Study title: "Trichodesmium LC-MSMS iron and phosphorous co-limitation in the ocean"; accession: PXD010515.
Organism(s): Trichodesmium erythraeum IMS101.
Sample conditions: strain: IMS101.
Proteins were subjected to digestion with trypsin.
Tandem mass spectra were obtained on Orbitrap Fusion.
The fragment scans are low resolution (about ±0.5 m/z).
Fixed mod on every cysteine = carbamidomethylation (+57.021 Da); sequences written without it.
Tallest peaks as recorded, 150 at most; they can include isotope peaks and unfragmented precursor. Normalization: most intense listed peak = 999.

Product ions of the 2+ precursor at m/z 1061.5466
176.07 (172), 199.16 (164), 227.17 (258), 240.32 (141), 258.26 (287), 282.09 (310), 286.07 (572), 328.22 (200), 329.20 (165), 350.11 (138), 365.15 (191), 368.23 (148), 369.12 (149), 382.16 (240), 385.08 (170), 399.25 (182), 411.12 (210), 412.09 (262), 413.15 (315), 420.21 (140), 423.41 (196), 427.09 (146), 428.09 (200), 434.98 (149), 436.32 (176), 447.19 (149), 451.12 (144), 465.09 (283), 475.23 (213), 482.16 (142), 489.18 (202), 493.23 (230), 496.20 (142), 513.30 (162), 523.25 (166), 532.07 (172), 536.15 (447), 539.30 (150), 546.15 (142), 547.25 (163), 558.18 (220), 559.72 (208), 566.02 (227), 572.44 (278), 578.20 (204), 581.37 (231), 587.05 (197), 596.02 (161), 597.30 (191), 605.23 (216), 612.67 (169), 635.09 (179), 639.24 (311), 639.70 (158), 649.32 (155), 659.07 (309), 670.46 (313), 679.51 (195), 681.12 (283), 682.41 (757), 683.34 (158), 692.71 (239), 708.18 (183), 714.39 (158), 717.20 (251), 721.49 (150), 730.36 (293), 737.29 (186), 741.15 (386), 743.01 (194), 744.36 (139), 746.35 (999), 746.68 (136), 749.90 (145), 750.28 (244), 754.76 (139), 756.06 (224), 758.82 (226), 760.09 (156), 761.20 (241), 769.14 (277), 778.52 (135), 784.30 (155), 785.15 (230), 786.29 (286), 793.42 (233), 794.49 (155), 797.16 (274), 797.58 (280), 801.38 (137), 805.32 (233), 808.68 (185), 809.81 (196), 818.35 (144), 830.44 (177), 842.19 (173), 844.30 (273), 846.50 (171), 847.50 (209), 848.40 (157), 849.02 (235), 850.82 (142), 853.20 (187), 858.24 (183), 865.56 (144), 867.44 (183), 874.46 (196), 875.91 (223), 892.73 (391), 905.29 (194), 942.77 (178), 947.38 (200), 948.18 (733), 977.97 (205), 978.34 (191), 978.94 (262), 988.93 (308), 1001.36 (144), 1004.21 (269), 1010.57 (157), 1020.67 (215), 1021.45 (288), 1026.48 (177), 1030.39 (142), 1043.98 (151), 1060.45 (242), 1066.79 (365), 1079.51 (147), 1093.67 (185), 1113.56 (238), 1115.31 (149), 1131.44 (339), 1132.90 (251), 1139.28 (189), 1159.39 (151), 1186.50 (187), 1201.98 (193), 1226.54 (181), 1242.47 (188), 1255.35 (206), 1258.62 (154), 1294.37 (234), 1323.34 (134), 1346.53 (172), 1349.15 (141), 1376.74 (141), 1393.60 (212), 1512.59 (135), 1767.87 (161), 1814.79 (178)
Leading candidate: IIEGVTVSQGTYQPIAM[Oxidation]NGK (good)
Formula: C92H152N24O31S
Theoretical neutral mass: 2121.0776 Da
Mass error: +0.5 ppm
Explained intensity: 13%
Organism: Trichodesmium erythraeum
Stretches of unproven order: E3-G4, V5-Y12, M17-K20
Interpreted peaks:
746.35 y7
948.18 y18^2
536.15 y5
413.15 b4
465.09 y4
227.17 b2
328.22 a3
874.46 y8
385.08 a4
199.16 a2
649.32 y6
447.19 y4-H2O
1376.74 b13